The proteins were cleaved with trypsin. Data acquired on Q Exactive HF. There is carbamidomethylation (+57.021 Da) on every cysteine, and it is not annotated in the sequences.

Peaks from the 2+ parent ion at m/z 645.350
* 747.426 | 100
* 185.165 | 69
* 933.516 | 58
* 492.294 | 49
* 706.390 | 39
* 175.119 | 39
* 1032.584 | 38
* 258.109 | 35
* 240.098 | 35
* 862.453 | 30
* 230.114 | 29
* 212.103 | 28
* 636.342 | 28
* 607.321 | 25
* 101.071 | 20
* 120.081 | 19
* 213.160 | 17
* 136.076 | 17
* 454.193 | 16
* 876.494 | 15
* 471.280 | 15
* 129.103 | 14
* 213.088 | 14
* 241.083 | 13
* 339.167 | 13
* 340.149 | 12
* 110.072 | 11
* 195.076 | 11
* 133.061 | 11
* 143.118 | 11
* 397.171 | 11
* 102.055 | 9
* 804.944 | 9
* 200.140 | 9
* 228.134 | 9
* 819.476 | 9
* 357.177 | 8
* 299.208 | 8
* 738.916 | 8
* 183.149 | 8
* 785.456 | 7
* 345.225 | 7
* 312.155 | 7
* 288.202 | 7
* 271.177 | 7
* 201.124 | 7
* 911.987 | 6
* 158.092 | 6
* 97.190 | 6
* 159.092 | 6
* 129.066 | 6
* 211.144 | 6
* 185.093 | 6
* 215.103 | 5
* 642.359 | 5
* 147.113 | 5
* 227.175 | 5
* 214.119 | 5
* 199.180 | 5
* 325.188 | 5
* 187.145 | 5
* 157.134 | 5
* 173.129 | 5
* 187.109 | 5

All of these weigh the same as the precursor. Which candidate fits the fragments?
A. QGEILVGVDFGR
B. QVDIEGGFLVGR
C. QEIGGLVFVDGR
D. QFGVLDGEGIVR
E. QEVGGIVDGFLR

The answer is E.

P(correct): 99%
Matched peaks:
a1	101.071
imm(E)	102.055
imm(F)	120.081
y1-NH3	158.092
y1	175.119
internal-IV-CO	185.165
internal-VD-CO	187.109
internal-IV	213.160
internal-VGG	214.119
internal-VD	215.103
internal-GGI	228.134
a2	230.114
b2-H2O	240.098
b2-NH3	241.083
b2	258.109
y2-NH3	271.177
y2	288.202
b3-H2O	339.167
b3-NH3	340.149
b3	357.177
b4-NH3	397.171
b5-NH3	454.193
y4	492.294
y5	607.321
p-H2O++	636.342
y6	706.390
y7	819.476
y8	876.494
y9	933.516
y10	1032.584